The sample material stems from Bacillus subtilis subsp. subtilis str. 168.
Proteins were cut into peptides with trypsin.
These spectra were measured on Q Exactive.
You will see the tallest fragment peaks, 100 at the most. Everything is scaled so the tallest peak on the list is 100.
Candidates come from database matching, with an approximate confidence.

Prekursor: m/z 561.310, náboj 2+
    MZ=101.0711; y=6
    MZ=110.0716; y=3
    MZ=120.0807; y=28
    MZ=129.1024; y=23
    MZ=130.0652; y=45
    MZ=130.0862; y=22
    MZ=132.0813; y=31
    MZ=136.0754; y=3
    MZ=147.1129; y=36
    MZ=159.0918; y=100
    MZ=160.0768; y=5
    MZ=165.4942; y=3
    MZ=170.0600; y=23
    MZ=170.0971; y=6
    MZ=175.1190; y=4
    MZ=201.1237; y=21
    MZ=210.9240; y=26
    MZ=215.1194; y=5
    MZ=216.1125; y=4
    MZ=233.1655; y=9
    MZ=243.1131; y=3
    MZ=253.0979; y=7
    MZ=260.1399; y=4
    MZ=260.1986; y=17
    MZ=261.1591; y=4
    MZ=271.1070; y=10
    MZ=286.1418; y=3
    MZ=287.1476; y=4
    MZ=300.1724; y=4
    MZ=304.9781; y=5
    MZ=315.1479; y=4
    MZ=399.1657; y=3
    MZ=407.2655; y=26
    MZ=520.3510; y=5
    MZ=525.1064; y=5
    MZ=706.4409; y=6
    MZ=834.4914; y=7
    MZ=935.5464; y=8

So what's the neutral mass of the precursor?
The m/z less the proton mass (1.00728), all multiplied by 2, is 1120.605 Da.

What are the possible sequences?
#1 WTQWIFLK | confident, 99%

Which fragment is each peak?
| m/z | ion |
|---|---|
| 147.1129 | y1 |
| 260.1986 | y2 |
| 407.2655 | y3 |
| 520.3510 | y4 |
| 706.4409 | y5 |
| 834.4914 | y6 |
| 935.5464 | y7 |
| 129.1024 | y1-H2O |
| 130.0862 | y1-NH3 |
| 399.1657 | b3-NH3 |
| 260.1399 | a2 |
| 233.1655 | IF-CO internal |
| 261.1591 | IF internal |
| 300.1724 | WI internal |
| 315.1479 | QW internal |
| 101.0711 | immonium Q |
| 120.0807 | immonium F |
| 159.0918 | immonium W |